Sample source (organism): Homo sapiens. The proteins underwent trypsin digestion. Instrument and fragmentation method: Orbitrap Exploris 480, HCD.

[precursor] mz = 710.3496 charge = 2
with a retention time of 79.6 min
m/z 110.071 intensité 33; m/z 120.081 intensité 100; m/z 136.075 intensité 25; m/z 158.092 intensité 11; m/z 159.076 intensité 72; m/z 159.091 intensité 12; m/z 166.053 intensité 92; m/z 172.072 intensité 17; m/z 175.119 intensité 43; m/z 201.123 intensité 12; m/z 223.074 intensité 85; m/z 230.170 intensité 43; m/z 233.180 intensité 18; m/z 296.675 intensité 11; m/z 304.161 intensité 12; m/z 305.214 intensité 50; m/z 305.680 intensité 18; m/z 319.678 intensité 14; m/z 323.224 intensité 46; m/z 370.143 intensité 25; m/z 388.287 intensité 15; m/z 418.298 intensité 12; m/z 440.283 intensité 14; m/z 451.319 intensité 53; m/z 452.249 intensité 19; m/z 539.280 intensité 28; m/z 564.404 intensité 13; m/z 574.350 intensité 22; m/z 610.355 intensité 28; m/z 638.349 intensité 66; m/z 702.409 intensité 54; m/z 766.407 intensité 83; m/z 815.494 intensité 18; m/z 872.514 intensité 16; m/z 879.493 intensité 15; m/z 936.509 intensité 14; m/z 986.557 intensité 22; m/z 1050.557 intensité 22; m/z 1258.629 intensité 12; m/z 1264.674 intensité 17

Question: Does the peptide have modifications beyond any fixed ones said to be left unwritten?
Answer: Yes. Modification(s): a TMTpro tag on the N-terminus, oxidation on M1 and oxidation on M10.

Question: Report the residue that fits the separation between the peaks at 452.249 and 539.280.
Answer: Subtraction gives 87.031, which matches the residue mass of serine (S) (87.032).

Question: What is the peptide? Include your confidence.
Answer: [TMTpro]-M[Oxidation]SVQLGNFGM[Oxidation] 0.99

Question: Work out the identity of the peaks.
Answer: 120.08 [imm(F)], 166.05 [y1+], 223.07 [y2+], 766.41 [b4+], 159.08 [y2-CH4SO+], 638.35 [b3+], 702.41 [b4-CH4SO+], 305.21 [intact tag], 610.36 [a3+], 539.28 [b2+], 370.14 [y3+], 574.35 [b3-CH4SO+], 1050.56 [b7+], 986.56 [b7-CH4SO+], 452.25 [b1+], 815.49 [b5-CH4SO+], 172.07 [int(GN)], 872.51 [b6-CH4SO+], 879.49 [b5+], 936.51 [b6+]

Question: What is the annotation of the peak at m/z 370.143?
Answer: That peak, m/z 370.143, is y3+: the last 3 residues (FGM), charge 1+.

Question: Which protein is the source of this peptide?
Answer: Asporin (ASPN, Q9BXN1), residues 371 to 380.